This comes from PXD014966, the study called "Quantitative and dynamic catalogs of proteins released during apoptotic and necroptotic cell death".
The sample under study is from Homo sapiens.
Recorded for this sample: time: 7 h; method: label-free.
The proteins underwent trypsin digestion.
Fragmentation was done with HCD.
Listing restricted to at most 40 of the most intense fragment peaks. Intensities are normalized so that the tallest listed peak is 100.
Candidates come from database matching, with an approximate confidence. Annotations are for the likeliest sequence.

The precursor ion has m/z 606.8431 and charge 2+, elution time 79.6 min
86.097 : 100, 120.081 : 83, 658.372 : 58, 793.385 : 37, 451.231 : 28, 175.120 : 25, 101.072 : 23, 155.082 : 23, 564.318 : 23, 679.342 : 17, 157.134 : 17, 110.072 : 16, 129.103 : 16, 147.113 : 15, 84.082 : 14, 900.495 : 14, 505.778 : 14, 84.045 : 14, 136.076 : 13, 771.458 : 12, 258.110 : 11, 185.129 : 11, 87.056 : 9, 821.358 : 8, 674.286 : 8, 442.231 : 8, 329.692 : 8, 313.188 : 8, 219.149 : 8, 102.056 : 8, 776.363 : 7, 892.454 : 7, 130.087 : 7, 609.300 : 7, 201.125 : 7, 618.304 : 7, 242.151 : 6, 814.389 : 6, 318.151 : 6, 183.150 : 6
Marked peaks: 175.120 [y1], 658.372 [y5], 329.692 [y5^2+], 771.458 [y6], 900.495 [y7], 185.129 [b2], 313.188 [b3], 442.231 [b4], 505.778 [y8-18^2+], 157.134 [a2], 84.045 [immonium E-18], 86.097 [immonium L/I], 101.072 [immonium Q], 102.056 [immonium E]
Best hit: ALQELPLC[Carbamidomethyl]LR (confidence 99%)
Mods: carbamidomethylation on C8 | Calculated monoisotopic mass: 1211.6696 Da | Error: +1.7 ppm | Intensity explained: 45% | Protein: Cell death regulator Aven (AVEN, Q9NQS1) | Residues: 186-195